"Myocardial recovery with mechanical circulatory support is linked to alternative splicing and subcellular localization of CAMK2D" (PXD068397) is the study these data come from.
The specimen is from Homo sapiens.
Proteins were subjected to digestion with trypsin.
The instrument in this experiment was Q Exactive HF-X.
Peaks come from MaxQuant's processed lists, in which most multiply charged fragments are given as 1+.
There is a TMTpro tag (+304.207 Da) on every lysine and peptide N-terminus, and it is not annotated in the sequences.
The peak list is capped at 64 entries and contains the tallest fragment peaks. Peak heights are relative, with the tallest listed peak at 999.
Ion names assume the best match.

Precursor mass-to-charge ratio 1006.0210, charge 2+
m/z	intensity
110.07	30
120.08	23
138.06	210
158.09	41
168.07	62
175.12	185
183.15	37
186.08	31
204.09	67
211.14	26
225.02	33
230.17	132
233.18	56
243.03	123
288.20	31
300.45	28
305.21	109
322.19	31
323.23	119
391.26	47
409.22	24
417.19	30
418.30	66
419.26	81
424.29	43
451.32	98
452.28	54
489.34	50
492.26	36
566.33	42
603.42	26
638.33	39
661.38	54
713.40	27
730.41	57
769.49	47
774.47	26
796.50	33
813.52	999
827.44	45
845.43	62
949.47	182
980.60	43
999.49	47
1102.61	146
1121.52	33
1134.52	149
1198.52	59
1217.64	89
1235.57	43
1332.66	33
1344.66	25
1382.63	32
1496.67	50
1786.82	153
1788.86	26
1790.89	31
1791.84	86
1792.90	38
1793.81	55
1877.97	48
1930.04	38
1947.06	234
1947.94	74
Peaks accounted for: {"y7": 813.52, "y1": 175.12, "b8-CH4SO": 1134.52, "y10": 1102.61, "cleaved tag": 305.21, "y11": 1217.64, "b1": 419.26, "b5-CH4SO": 845.43, "b8": 1198.52, "b4-CH4SO": 730.41, "a1": 391.26, "y1-NH3": 158.09, "y7-NH3": 796.50, "y12": 1332.66, "y2": 288.20, "b10-CH4SO": 1344.66}
Suggested sequence: NM[Oxidation]LDDSSDPILTTIR (very high)
Modified residues: oxidation on M2
Calculated monoisotopic mass: 2010.0264 Da
Mass error: +0.5 ppm
Explained intensity: 42%
Source protein: Glycogen [starch] synthase, muscle (GYS1, P13807)
Position in protein: 447-461
Precursor neutral mass: 2010.027 Da
Cleavage: one end was not made by the enzyme
Order not shown by the fragments: M2-L3, S6-D8, P9-T13